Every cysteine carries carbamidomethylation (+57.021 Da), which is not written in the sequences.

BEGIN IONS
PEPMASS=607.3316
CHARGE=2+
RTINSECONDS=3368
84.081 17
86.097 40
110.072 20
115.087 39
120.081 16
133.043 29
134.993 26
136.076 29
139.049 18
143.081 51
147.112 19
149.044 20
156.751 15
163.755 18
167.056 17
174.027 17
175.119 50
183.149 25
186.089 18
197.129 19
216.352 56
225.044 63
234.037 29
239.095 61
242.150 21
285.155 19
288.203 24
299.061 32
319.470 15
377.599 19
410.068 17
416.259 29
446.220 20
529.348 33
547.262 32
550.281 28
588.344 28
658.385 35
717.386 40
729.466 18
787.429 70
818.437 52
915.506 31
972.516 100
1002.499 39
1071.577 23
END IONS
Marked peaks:
mz,ion
175.12,y1+ +R
288.20,y2+ +L
416.26,y3+ +Q
529.35,y4+ +I
658.39,y5+ +E
787.43,y6+ +E
972.52,y8+ +GQ
1071.58,y9+ +V
143.08,b2+ +AA
242.15,b3+ +V
115.09,a2+
285.16,internal VGQ
86.10,L/I immonium
First choice: AAVGQEEIQLR
Conf.: very high
Mods: none
Monoisotopic mass: 1212.6463 Da
Precursor error: +2.0 ppm
Bond coverage: 8 of 10
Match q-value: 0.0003
Protein's organism: Homo sapiens
Stretches of unproven order: G4-Q5

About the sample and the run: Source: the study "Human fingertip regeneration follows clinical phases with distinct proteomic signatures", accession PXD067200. Sample origin: Homo sapiens. The proteins were cleaved with trypsin. Mass spectrometer: Q Exactive HF.